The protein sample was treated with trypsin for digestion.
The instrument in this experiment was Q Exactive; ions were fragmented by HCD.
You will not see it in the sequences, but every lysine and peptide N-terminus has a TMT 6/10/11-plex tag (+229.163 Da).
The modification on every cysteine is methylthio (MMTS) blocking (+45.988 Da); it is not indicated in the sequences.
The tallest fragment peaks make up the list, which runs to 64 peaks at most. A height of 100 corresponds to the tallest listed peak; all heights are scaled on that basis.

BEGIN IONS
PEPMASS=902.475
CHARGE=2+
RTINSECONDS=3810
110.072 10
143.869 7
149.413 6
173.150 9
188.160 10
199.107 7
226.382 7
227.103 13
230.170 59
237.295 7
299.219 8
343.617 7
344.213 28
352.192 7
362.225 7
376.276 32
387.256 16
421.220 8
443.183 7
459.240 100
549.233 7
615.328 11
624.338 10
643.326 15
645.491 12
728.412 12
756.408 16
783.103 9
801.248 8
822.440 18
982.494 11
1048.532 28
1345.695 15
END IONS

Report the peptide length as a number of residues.
It has 12 residues.

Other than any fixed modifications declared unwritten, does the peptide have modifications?
No, there is none to report.

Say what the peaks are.
199.11 (internal PT); 227.10 (internal PE); 230.17 (tag ion); 344.21 (b1); 376.28 (y1); 459.24 (b2); 615.33 (a4); 624.34 (y3); 643.33 (b4); 728.41 (a5); 756.41 (b5); 822.44 (y5); 982.49 (b7); 1048.53 (y7); 1345.70 (y10)

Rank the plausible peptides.
1. NDPSLPEPTCVK 99%

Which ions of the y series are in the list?
y1, y3, y5, y7 and y10.

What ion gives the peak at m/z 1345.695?
The peak at m/z 1345.695 is assigned to y10, which represents the last 10 residues (PSLPEPTCVK), charge 1+.